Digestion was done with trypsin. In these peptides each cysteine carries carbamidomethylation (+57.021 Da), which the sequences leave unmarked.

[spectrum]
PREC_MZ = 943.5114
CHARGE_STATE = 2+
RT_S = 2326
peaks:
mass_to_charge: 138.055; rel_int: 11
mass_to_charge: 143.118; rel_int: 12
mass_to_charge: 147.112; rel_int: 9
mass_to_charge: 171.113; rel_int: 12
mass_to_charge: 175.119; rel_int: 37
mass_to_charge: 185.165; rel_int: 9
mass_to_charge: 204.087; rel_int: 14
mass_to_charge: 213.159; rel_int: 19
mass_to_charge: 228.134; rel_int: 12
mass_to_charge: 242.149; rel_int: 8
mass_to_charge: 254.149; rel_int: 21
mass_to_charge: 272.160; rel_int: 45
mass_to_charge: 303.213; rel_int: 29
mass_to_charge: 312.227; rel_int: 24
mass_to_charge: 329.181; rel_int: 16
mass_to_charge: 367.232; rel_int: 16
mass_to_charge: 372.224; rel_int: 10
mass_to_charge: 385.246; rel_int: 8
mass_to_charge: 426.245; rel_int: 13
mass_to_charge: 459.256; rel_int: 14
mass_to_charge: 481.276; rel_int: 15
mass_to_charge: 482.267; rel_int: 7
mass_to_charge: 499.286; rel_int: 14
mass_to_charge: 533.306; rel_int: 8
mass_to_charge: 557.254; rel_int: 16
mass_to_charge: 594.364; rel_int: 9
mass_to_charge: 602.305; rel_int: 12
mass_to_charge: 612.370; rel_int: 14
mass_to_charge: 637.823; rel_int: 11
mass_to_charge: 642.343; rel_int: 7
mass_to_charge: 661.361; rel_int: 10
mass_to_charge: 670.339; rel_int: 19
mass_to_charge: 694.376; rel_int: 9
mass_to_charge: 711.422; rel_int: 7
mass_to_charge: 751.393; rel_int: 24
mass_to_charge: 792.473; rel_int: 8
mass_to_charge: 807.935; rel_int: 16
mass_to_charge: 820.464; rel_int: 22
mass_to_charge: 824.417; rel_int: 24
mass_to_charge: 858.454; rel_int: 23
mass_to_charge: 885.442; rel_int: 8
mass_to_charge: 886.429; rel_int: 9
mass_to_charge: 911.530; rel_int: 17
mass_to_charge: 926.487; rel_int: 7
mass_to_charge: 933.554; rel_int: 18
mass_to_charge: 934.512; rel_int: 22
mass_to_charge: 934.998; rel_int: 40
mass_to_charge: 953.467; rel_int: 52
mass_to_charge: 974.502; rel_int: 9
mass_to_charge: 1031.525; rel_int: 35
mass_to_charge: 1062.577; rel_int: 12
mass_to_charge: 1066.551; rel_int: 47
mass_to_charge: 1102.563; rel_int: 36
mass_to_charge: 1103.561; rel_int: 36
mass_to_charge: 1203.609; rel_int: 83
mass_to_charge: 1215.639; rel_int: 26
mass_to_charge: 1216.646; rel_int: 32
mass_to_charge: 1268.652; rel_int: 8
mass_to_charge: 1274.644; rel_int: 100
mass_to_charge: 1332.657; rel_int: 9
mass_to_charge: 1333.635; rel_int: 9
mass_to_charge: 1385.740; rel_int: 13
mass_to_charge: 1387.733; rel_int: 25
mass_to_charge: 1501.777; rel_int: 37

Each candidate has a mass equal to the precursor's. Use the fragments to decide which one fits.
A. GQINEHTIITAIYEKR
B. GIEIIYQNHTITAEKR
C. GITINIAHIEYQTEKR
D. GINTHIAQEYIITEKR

The peptide is GITINIAHIEYQTEKR (C). In terms of matched b and y ions, the counts are 2 for A, 4 for B, 25 for C and 5 for D.

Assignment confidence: 0.99
Fragment ions: a2 143.118, b2 171.113, y1 175.119, internal IN 228.134, b3-H2O 254.149, b3 272.160, y2 303.213, internal TIN 329.181, b4-H2O 367.232, b4 385.246, b5-H2O 481.276, b5-NH3 482.267, b5 499.286, y4 533.306, b6-H2O 594.364, y9++ 602.305, b6 612.370, y10++ 637.823, y5 661.361, y11++ 694.376, y12++ 751.393, a8 792.473, y13++ 807.935, b8 820.464, y6 824.417, y14++ 858.454, b9 933.554, precursor-H2O++ 934.512, precursor-NH3++ 934.998, y7 953.467, b10 1062.577, y8 1066.551, y9 1203.609, y10 1274.644, y11 1387.733, y12 1501.777